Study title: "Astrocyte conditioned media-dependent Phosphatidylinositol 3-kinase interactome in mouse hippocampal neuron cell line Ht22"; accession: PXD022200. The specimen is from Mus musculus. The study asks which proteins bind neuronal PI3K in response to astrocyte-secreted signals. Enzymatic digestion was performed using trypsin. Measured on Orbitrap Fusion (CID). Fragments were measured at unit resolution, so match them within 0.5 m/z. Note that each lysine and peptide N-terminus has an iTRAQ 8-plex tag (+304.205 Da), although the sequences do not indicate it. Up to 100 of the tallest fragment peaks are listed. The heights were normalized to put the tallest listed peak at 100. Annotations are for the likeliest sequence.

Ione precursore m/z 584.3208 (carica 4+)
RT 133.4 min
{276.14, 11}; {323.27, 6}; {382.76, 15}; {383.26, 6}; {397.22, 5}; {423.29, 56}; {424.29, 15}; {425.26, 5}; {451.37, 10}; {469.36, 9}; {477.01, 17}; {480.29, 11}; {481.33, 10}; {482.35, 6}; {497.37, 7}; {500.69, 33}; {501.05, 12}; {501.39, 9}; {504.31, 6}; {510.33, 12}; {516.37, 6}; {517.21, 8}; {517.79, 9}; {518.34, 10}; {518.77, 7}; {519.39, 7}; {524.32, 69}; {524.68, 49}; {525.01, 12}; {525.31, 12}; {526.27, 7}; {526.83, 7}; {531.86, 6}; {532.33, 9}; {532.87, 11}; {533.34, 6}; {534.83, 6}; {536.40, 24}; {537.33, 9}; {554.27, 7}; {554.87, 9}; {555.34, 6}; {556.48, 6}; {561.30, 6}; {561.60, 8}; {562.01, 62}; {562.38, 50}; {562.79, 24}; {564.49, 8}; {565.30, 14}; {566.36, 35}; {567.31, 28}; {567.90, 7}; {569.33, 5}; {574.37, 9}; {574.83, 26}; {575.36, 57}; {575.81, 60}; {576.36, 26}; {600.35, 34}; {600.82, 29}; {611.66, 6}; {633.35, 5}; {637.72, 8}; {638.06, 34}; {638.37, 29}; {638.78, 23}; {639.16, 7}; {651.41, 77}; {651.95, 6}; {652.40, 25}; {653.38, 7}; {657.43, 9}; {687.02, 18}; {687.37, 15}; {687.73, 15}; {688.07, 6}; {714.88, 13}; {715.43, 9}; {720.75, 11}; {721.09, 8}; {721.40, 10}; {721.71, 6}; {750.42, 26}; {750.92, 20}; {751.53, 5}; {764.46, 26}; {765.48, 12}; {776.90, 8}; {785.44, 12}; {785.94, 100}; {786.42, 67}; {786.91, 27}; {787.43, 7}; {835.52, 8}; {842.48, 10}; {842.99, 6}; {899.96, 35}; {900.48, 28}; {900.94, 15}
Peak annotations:
b(9)++	785.94
y(5)	651.41
b(5)++	575.81
y(3)	423.29
b(11)++	899.96
b(8)++	750.42
y(6)	764.46
y(4)	536.40
y(3) isotope	424.29
b(7)++	714.88
y(6) isotope	765.48
y(2)	276.14
y(4)-H2O	518.34
b(10)++	842.48
y(4) isotope	537.33
b(6)++	657.43
y(7)	835.52
Peptide: NKGEIYDAAIDLFTR (confidence 0.99)
Mods: only the fixed ones; Formula: C91[13C]14H168N26[15N]2O31; Error: -12.8 ppm; Bonds covered: 9 of 14; From protein: Phosphatidylinositol 4,5-bisphosphate 3-kinase catalytic subunit alpha isoform (Pik3ca, P42337); Position in protein: 885-899; Organism: Mus musculus; Neutral mass: 2333.254 Da